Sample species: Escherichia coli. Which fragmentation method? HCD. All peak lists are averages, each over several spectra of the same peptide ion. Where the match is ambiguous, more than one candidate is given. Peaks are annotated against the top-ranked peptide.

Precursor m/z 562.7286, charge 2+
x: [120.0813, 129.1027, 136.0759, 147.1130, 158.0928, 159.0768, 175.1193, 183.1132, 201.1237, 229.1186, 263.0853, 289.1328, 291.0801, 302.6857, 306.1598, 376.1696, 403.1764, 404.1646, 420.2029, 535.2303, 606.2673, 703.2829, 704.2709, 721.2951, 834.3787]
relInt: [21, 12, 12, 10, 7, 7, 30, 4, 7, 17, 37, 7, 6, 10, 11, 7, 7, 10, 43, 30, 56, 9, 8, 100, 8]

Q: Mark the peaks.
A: imm F (120.0813), y1-17 (158.0928), y1 (175.1193), internal-ID-28 (201.1237), internal-ID (229.1186), a2 (263.0853), y2-17 (289.1328), b2 (291.0801), y2 (306.1598), a3 (376.1696), y3-17 (403.1764), b3 (404.1646), y3 (420.2029), y4 (535.2303), y5 (606.2673), y6-18 (703.2829), y6-17 (704.2709), y6 (721.2951), y7 (834.3787)

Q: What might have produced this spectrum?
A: C(pyrocam)FIDADNMR 0.99

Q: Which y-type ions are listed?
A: y1, y2, y3, y4, y5, y6 and y7.

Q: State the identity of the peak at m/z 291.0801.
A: m/z 291.0801 is b2: the first 2 residues (CF), charge 1+.

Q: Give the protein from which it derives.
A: Uncharacterized protein YfdQ (yfdQ, P76513), residues 81 to 89.

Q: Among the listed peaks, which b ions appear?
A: b2 and b3.